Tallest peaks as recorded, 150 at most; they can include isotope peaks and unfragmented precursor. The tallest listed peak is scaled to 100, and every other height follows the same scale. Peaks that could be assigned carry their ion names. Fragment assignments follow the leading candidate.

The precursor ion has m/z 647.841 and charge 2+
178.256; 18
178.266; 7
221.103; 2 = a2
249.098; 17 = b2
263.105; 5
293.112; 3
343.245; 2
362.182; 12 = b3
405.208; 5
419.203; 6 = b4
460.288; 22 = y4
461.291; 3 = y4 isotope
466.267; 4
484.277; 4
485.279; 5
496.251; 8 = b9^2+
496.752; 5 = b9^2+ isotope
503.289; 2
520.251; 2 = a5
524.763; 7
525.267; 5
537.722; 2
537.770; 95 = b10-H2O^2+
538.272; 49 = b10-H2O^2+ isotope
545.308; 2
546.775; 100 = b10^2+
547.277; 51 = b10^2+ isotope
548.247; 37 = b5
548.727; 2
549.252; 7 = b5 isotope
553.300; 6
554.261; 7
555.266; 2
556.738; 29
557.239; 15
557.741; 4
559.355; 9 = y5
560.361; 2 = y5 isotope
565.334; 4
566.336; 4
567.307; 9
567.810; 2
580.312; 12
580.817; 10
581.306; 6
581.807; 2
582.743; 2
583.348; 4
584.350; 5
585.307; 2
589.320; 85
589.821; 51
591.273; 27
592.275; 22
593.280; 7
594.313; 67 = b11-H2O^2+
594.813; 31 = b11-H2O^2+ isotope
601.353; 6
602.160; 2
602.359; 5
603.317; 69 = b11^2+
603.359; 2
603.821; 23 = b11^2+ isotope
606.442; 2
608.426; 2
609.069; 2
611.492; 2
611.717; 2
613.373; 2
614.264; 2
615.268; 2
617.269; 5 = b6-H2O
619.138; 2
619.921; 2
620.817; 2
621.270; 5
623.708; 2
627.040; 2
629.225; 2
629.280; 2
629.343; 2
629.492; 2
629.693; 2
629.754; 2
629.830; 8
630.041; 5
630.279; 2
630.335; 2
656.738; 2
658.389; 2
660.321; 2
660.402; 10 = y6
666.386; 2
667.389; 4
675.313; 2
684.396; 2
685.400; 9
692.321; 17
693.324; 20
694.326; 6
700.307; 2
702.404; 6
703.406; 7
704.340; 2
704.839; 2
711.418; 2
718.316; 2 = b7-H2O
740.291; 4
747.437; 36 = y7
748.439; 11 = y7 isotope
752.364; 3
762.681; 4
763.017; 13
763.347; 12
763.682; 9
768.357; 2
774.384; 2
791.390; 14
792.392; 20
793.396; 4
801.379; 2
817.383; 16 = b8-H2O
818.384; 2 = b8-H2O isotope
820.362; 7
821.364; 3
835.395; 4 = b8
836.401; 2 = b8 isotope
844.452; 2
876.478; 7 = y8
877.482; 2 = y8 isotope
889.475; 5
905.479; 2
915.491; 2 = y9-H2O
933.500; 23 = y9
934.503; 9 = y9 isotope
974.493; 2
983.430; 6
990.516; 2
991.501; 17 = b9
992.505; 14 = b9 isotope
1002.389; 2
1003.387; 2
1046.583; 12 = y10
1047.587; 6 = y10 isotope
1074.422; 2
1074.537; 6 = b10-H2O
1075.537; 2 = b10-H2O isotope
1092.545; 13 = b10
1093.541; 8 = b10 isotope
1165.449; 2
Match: (-17.03)-QHLGESTVRTIA
Estimated probability: 0.99
Modified residues: cyclisation to pyroglutamate on the N-terminus
Theoretical neutral mass: 1293.6677 Da
Matched intensity: 55%
Bonds covered: 10 of 11
Protein: ATP synthase F(1) complex subunit beta, mitochondrial (ATP5F1B, P06576)
Neutral mass: 1293.667 Da
Order taken from the database: Q1-H2

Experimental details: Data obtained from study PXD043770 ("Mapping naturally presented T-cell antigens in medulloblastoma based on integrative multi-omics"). The sample derives from Homo sapiens. Sample conditions: material: brain tumor tissue; clinical group: medulloblastoma; extract: HLA class I immunoprecipitation (W6/32). Sample preparation did not include digestion with a protease. For these measurements the instrument was Orbitrap Fusion Lumos and fragmentation was done by CID.